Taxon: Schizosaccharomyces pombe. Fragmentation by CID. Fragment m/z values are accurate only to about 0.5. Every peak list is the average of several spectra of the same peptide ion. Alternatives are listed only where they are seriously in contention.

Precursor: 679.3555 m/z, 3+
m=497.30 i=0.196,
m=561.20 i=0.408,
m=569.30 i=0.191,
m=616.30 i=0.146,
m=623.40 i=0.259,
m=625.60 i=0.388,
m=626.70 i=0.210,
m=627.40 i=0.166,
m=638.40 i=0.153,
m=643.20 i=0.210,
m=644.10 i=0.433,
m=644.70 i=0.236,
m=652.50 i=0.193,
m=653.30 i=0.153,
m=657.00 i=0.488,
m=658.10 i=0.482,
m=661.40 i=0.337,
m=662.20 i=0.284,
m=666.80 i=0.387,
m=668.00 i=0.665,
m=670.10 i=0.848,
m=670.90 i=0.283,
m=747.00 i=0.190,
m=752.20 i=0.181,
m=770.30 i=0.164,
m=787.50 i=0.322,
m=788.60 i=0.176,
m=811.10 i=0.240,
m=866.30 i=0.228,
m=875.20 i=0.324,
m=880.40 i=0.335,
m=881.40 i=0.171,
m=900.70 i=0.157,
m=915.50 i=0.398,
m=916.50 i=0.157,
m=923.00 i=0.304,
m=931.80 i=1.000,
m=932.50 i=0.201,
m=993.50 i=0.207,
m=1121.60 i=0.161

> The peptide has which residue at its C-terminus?
It is arginine (R).

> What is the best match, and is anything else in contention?
1) ALTSHLEQLQQENQQLR	99%

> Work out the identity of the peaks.
b9++	497.30
b10++	561.20
b11-H2O++	616.30
b6+	623.40
b11++	625.60
y10++	643.20
b13++	747.00
b7+	752.20
y6-NH3+	770.30
y6+	787.50
y6+ 13C	788.60
b14++	811.10
b15++	875.20
b8+	880.40
b8+ 13C	881.40
y7+	915.50
y7+ 13C	916.50
b16++	931.80
b9+	993.50
b10+	1121.60

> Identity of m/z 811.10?
m/z 811.10 is assigned as b14++, that is, the first 14 residues (ALTSHLEQLQQENQ), charge 2+.

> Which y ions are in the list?
y6, y7 and y10.

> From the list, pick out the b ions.
b6, b7, b8, b9, b10, b11, b13, b14, b15 and b16.

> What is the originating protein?
Kinesin-like motor protein 9 (klp9, Q1MTQ7), residues 422 to 438.